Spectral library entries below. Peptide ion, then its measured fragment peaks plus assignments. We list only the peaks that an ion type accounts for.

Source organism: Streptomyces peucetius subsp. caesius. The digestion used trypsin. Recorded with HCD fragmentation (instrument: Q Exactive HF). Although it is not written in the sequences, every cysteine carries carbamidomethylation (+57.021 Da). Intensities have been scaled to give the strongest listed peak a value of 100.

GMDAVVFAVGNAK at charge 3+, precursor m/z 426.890
120.081 100 immonium F
129.102 17 y1-H2O
130.086 5 y1-NH3
147.113 15 y1
161.075 20 a2
189.069 11 b2
200.141 6 y2-H2O
201.124 5 y2-NH3
218.150 13 y2
228.134 4 internal AVG
243.110 3 internal GNA
244.643 3 y5++
271.140 7 internal VGN
286.141 16 internal DAV
304.097 13 b3
314.185 6 y3-H2O
315.168 4 y3-NH3
318.182 4 internal VFA
332.193 6 y3
342.179 6 internal AVGN
347.140 3 a4
372.188 7 y4-NH3
375.136 8 b4
389.215 42 y4
446.208 4 a5
474.204 8 b5
488.284 32 y5
559.320 28 y6
706.386 17 y7
805.459 6 y8
Reliability: 99%

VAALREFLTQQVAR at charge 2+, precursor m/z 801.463
112.087 9 immonium R-NH3
143.118 29 a2
157.134 12 internal AL-CO
158.093 19 y1-NH3
171.113 53 b2
175.119 100 y1
185.130 10 internal AL
229.130 22 y2-NH3
230.114 10 internal TQ
242.150 60 b3
246.157 20 y2
345.226 9 y3
473.284 10 y4
501.300 9 b9++
511.337 27 b5
556.313 11 b10-H2O++
601.343 15 y5
615.830 9 y10-NH3++
629.350 14 b11++
640.379 12 b6
680.893 10 y11++
702.390 36 y6
792.459 17 parent-H2O++
792.950 54 parent-NH3++
815.471 30 y7
900.538 33 b8
962.540 41 y8
1001.578 18 b9
1091.585 60 y9
1129.644 25 b10
1230.673 34 y10-NH3
1257.699 17 b11
1258.692 20 b11 iso1
1343.730 20 y11-NH3
1356.773 17 b12
1399.806 24 a13
1414.767 10 y12-NH3
1415.779 12 y12-NH3 iso1
1427.811 40 b13
Reliability: 99%

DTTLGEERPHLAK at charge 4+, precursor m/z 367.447
102.055 8 immonium E
110.072 17 immonium H
129.102 100 y1-H2O
130.087 64 y1-NH3
147.113 57 y1
189.088 38 a2
217.082 9 b2
218.150 41 y2
331.234 16 y3
346.189 13 y9+++
361.223 7 y6++
425.749 14 y7++
518.781 42 y9++
Reliability: 99%

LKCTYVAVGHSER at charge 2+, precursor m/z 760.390
175.119 25 y1
225.160 7 b2-NH3
242.187 30 b2
262.086 14 internal CT
365.191 6 internal AVGH
391.196 12 y3
402.216 23 b3
407.140 16 internal CTY-H2O
425.151 19 internal CTY
528.255 9 y4
585.276 53 y5
639.801 12 y11++
684.343 36 y6
703.842 17 y12++
755.379 85 y7
854.448 58 y8
1017.510 50 y9
1118.560 59 y10
1260.576 7 y11-H2O
1278.596 100 y11
Reliability: 99%